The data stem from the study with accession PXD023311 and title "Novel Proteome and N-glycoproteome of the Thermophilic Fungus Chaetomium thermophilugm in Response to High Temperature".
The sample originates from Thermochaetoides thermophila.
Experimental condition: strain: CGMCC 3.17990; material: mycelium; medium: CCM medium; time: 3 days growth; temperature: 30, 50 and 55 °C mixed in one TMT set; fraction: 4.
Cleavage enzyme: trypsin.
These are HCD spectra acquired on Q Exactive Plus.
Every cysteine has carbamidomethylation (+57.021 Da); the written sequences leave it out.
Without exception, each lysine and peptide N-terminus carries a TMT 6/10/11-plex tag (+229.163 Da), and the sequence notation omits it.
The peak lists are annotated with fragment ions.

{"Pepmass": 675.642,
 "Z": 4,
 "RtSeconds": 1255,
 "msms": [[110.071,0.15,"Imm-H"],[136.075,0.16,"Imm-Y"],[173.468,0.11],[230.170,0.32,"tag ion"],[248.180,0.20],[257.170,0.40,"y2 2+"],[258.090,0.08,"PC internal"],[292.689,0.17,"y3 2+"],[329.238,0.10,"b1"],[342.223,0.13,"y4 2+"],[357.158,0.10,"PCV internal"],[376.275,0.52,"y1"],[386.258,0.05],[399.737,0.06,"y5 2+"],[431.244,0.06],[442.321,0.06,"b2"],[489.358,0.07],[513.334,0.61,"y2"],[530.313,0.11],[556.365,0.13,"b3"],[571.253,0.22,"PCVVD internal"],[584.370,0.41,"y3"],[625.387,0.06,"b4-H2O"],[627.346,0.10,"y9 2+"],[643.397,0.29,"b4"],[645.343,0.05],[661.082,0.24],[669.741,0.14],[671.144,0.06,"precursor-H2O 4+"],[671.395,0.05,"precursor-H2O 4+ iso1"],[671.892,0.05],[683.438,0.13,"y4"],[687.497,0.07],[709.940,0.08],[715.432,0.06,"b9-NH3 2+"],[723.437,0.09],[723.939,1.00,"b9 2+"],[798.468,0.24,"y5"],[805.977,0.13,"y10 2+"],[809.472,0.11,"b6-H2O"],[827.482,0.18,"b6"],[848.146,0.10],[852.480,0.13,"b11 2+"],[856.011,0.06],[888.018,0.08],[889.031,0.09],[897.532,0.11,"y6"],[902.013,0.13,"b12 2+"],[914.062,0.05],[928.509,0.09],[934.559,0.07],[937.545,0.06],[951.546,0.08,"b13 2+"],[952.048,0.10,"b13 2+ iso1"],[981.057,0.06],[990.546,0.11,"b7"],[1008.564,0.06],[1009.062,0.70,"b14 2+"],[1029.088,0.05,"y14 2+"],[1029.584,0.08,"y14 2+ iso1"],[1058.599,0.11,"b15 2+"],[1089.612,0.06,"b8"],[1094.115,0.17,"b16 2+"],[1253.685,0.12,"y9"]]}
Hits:
#1 VLNSPSYVKPCVVDVAHK, probability 99%
PTMs: only the fixed ones; Explained intensity: 80%; Cleavages seen: 15 of 17; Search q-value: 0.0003; From protein: sterol 22-desaturase (CTHT_0029760, G0S8G1); Position in protein: 125-142